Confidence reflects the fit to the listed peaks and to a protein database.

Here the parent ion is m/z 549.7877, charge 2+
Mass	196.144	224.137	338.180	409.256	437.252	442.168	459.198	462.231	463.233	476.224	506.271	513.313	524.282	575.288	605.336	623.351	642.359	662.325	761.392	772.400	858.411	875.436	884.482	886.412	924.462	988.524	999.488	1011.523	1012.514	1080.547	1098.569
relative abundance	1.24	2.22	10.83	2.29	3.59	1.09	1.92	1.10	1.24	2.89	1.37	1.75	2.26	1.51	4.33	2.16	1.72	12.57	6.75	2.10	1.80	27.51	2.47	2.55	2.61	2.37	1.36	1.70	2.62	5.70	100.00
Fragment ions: no ion series assigned
Peptide call: none found
Precursor neutral mass: 1097.561 Da

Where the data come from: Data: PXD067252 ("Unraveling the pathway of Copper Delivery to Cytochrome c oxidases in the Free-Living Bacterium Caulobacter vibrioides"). Biological source: Caulobacter vibrioides NA1000. Experimental condition: strain: NA1000; material: whole cells. Digestion of the proteins employed trypsin. The instrument was timsTOF Pro.